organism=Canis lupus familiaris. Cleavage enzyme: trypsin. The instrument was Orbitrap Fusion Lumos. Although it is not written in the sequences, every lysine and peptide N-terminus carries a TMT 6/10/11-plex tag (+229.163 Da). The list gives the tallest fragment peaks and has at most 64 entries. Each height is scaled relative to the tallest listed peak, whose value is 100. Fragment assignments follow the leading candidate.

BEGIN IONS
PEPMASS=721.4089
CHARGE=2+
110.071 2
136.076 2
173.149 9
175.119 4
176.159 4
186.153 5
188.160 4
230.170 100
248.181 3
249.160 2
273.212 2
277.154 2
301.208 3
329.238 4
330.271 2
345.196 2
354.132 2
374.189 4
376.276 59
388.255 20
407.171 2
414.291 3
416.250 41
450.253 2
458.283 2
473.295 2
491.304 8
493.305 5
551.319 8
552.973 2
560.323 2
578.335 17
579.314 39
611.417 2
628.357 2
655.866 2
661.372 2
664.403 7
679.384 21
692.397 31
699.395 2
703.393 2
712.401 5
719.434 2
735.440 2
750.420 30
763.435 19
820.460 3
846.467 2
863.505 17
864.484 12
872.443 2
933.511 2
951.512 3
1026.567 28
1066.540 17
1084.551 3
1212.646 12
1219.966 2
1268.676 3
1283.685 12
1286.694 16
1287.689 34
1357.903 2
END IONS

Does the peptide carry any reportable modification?
No modification to report.

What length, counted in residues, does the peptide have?
Number of residues: 8.

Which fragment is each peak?
  376.276 y(1)
  491.304 y(2)
  578.335 y(3)
  679.384 y(4)
  750.420 y(5)
  863.505 y(6)
  1026.567 y(7)
  416.250 b(1)
  579.314 b(2)
  692.397 b(3)
  763.435 b(4)
  864.484 b(5)
  951.512 b(6)
  1066.540 b(7)
  473.295 y(2)-H2O
  560.323 y(3)-H2O
  661.372 y(4)-H2O
  846.467 b(5)-H2O
  933.511 b(6)-H2O
  388.255 a(1)
  551.319 a(2)
  664.403 a(3)
  735.440 a(4)
  712.401 parent-H2O^2
  249.160 int. YL-CO
  277.154 int. YL
  136.076 immonium Y
  230.170 tag ion

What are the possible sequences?
WYLATSDK
Chance of being right: 99%
Could also be: none close

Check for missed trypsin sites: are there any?
Zero.